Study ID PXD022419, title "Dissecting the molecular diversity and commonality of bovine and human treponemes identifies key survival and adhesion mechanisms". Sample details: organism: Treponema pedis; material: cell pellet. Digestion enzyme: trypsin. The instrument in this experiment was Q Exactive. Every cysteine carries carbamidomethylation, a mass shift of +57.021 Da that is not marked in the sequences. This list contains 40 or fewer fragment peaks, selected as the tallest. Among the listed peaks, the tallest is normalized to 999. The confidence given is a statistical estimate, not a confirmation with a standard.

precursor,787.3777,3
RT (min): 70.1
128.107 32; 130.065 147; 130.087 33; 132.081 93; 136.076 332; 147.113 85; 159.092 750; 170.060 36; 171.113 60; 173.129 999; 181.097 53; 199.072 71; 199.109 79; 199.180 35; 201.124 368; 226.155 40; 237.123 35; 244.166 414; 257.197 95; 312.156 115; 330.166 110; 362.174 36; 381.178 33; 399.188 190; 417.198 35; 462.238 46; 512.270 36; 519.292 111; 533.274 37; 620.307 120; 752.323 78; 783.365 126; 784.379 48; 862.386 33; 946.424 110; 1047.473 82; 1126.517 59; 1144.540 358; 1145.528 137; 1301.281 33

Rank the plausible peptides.
SIESLLDGTNWPTYYSASMPK (99%)

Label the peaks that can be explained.
130.087 (y1-NH3); 136.076 (imm. Y); 147.113 (y1); 159.092 (imm. W); 171.113 (int PT-CO); 173.129 (a2); 181.097 (int PT-H2O); 199.109 (int PT); 201.124 (b2); 226.155 (y2-H2O); 244.166 (y2); 312.156 (b3-H2O); 330.166 (b3); 362.174 (int PTY); 399.188 (b4-H2O); 417.198 (b4); 462.238 (y4); 512.270 (b5-H2O); 533.274 (y5); 620.307 (y6); 783.365 (y7); 946.424 (y8); 1047.473 (y9); 1126.517 (y10-H2O); 1144.540 (y10)

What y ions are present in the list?
y1, y2, y4, y5, y6, y7, y8, y9 and y10.

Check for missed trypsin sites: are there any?
It has none.

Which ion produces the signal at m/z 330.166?
What appears at m/z 330.166 is b3, namely the first 3 residues (SIE), charge 1+.